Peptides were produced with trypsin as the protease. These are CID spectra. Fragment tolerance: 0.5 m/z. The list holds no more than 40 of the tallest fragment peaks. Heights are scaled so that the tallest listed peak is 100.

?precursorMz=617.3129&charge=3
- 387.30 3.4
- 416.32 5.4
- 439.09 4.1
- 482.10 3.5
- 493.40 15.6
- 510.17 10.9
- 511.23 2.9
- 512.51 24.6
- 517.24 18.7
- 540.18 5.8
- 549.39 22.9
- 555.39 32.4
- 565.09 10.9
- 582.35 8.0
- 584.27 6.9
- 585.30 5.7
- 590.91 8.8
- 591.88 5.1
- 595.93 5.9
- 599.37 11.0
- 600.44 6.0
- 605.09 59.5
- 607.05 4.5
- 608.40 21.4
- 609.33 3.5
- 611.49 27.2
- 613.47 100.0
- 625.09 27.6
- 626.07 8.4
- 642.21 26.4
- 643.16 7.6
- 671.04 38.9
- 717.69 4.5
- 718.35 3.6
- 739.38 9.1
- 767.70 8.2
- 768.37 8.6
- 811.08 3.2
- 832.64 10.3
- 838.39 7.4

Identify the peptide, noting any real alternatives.
GEEGHDPK[TMT6plex]EPEQLR
Probability correct: 99%

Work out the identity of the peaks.
416.32 -> y3; 642.21 -> y5; 565.09 -> y7²⁺; 613.47 -> y8²⁺; 671.04 -> y9²⁺; 739.38 -> y10²⁺; 493.40 -> y10³⁺; 768.37 -> y11²⁺; 512.51 -> y11³⁺; 832.64 -> y12²⁺; 555.39 -> y12³⁺; 510.17 -> b5; 625.09 -> b6; 540.18 -> b8²⁺; 605.09 -> b9²⁺; 717.69 -> b11²⁺; 838.39 -> b13²⁺; 607.05 -> b6-H2O; 611.49 -> precursor-H2O³⁺; 511.23 -> b5 13C; 626.07 -> b6 13C; 643.16 -> y5 13C

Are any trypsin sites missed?
The enzyme failed to cut after K8, giving a count of 1.